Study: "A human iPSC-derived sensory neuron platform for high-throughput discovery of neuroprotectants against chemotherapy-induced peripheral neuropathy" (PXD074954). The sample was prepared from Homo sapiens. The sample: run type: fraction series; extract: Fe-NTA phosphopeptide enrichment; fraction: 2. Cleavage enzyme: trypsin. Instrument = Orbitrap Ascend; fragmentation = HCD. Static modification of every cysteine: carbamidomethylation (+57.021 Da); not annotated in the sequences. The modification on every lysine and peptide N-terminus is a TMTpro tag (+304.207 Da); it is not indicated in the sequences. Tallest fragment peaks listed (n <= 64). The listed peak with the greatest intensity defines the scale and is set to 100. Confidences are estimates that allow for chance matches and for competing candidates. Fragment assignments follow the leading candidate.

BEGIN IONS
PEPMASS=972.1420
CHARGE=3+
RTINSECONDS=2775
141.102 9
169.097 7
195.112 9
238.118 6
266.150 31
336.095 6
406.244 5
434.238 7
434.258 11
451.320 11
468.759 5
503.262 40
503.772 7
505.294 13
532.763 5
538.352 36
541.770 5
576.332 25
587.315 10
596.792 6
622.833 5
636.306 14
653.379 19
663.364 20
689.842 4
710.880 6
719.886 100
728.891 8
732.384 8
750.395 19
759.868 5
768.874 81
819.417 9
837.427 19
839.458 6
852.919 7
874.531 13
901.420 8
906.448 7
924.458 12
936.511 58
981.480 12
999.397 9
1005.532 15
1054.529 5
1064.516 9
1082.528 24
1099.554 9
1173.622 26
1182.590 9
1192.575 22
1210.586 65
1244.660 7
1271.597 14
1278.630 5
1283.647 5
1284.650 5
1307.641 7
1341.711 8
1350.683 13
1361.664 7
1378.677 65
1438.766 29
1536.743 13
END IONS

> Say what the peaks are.
int. PA-CO = 141.102 | int. PA = 169.097 | int. PP = 195.112 | int. PAP = 266.150 | int. PAS[Phospho] = 336.095 | int. PAPPA = 434.238 | b1 = 434.258 | y1 = 451.320 | y5²⁺ = 468.759 | b2 = 505.294 | y2 = 538.352 | b3 = 576.332 | y8-H3PO4²⁺ = 587.315 | y9-H3PO4²⁺ = 622.833 | y8²⁺ = 636.306 | y3 = 653.379 | b4 = 663.364 | y11-H3PO4²⁺ = 719.886 | b5-H2O = 732.384 | b5 = 750.395 | y11-H2O²⁺ = 759.868 | y11²⁺ = 768.874 | b6-H2O = 819.417 | b6 = 837.427 | y4 = 839.458 | y13²⁺ = 852.919 | b7-H2O = 906.448 | b7 = 924.458 | y5 = 936.511 | b8 = 981.480 | y6-H3PO4 = 1005.532 | a9 = 1054.529 | b9-H2O = 1064.516 | b9 = 1082.528 | y8-H3PO4 = 1173.622 | a10 = 1182.590 | b10-H2O = 1192.575 | b10 = 1210.586 | y9-H3PO4 = 1244.660 | y8 = 1271.597 | b11 = 1307.641 | y10-H3PO4 = 1341.711 | a12 = 1350.683 | b12 = 1378.677 | y11-H3PO4 = 1438.766 | y11 = 1536.743

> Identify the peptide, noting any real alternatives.
  EAASSSSGTQPAPPAPAS[Phospho]PWDSK | 99%

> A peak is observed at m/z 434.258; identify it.
m/z 434.258 = b1; the first residue (E), charge 1+.

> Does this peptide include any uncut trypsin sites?
No, none.

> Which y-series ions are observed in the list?
y1, y2, y3, y4, y5, y8, y11 and y13.